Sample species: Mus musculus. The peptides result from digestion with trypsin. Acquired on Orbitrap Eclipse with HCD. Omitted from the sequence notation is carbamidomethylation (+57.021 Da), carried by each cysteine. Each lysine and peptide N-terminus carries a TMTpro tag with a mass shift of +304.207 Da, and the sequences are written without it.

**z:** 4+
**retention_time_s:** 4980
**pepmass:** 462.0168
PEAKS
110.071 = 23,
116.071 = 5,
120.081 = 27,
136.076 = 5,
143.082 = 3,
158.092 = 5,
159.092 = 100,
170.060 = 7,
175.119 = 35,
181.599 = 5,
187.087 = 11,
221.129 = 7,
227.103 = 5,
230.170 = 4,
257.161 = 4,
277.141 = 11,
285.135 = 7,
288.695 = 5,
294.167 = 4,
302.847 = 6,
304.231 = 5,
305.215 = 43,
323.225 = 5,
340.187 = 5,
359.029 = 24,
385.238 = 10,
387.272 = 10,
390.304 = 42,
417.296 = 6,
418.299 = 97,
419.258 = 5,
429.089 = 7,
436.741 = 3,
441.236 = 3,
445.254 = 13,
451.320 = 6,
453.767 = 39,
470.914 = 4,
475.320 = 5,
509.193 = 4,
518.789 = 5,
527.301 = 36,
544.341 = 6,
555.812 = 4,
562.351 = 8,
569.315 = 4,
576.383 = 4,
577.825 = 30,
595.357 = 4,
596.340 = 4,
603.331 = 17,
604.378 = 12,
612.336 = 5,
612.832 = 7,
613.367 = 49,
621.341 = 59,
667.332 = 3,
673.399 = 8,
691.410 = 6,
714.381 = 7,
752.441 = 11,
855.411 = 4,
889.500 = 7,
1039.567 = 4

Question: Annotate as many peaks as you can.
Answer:
110.07,immonium H
120.08,immonium F
158.09,y1-NH3
159.09,immonium W
175.12,y1
227.10,internal PE
257.16,y6(3+)
285.14,internal FH
294.17,internal HR
302.85,y7(3+)
305.22,cleaved tag
340.19,internal PEL
385.24,y6(2+)
387.27,y3
390.30,a1
418.30,b1
441.24,internal FHR
445.25,y7-NH3(2+)
453.77,y7(2+)
518.79,y8-NH3(2+)
527.30,y8(2+)
569.32,y9-NH3(2+)
576.38,a2
577.83,y9(2+)
595.36,y5-H2O
596.34,y5-NH3
604.38,b2
612.34,y10-H2O(2+)
612.83,y10-NH3(2+)
613.37,y5
621.34,y10(2+)
673.40,b3-H2O
691.41,b3
714.38,y11(2+)
752.44,y6-NH3
889.50,y7-NH3

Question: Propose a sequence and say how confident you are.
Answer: LWSTFHRPELVR (firm)

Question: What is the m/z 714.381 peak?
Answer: m/z 714.381 is y11(2+): the last 11 residues (WSTFHRPELVR), charge 2+.

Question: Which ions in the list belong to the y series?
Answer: y1, y3, y5, y6, y7, y8, y9, y10 and y11.